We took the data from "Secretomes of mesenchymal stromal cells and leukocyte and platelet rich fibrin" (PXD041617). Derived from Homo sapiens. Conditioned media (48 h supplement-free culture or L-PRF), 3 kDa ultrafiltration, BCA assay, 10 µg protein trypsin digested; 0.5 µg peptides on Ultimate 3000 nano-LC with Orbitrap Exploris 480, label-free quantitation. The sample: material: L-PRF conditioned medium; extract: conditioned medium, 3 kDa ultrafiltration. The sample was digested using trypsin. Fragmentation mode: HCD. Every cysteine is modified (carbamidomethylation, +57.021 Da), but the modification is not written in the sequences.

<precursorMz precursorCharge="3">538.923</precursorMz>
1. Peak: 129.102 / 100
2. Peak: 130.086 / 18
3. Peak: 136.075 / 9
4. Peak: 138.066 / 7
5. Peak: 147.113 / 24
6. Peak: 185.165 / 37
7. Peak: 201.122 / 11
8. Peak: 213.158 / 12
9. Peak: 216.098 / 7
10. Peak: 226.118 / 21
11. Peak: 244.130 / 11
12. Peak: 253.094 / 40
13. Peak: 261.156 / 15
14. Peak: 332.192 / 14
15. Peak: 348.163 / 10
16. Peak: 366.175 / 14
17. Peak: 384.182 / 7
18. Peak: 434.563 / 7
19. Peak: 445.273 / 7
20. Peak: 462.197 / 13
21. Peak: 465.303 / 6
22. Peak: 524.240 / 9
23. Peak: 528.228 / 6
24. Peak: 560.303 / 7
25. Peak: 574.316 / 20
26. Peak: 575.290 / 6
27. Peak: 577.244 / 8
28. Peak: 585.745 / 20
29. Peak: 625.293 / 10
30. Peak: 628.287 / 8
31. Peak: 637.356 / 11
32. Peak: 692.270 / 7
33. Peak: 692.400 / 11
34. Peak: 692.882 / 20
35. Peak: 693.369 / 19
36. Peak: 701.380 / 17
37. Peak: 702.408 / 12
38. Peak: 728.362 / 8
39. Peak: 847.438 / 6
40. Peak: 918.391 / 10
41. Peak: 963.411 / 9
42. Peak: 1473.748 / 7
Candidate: HDITGKDCQDIANK (99%)
Molecular formula: C65H107N21O25S | Share of listed intensity explained: 53% | Backbone bonds with an ion: 10 of 13 | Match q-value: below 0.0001 | Organism: Homo sapiens
Peak assignments: 129.102 is y1-H2O, 130.086 is y1-NH3, 147.113 is y1, 244.130 is y2-NH3, 253.094 is b2, 261.156 is y2, 332.192 is y3, 348.163 is b3-H2O, 366.175 is b3, 384.182 is b7++, 445.273 is y4, 524.240 is b5, 528.228 is b9++, 560.303 is y5, 577.244 is b10-NH3++, 585.745 is b10++, 625.293 is y11++, 963.411 is y8